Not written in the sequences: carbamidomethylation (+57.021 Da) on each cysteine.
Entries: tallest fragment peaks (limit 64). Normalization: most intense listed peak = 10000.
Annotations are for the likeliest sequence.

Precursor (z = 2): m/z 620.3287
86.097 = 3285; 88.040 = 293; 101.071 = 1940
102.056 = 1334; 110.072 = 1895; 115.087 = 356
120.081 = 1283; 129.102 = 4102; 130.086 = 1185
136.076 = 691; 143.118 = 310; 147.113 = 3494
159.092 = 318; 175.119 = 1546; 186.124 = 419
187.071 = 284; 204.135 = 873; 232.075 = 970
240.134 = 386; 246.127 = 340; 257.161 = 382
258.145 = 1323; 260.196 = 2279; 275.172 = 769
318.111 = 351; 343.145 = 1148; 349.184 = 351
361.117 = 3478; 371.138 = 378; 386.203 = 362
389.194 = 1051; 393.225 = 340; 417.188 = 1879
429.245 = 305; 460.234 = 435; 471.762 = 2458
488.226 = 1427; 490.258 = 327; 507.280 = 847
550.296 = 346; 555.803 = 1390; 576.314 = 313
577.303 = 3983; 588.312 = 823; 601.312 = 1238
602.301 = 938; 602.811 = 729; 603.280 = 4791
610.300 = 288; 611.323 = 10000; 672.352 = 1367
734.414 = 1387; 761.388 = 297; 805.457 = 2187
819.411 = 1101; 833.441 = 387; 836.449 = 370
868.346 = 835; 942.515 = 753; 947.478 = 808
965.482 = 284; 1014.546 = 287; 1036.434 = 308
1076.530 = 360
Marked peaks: 86.097 [imm L/I], 101.071 [imm Q], 102.056 [a1], 110.072 [imm H], 120.081 [imm F], 129.102 [y1-H2O], 130.086 [y1-NH3], 147.113 [y1], 257.161 [y2-H2O], 258.145 [y2-NH3], 275.172 [y2], 386.203 [y3-NH3], 393.225 [int. AHAL], 417.188 [b4-H2O], 471.762 [y8++], 488.226 [b5-H2O], 507.280 [y9++], 550.296 [y4], 555.803 [y10++], 601.312 [b6-H2O], 611.323 [p-H2O++], 672.352 [b7-H2O], 734.414 [y6], 805.457 [y7], 819.411 [b8-H2O], 942.515 [y8], 947.478 [b9-H2O], 965.482 [b9]
Ranked matches: {"EPAHALAFQQK": "near certain, 99%"}
Mods: none | Theoretical neutral mass: 1238.6408 Da | Precursor mass error: +1.7 ppm | Intensity explained: 61% | Protein: RNA-binding protein 33 (RBM33, Q96EV2) | Residues: 1142-1152 | Measured neutral mass: 1238.643 Da

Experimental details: The analysed material came from Homo sapiens. Conditions of this sample: strain: U2OS; treatment: untreated; time: 0 h; extract: His10-SUMO-2 conjugate purification (denaturing). For digestion, trypsin was used. The experiment used HCD for fragmentation.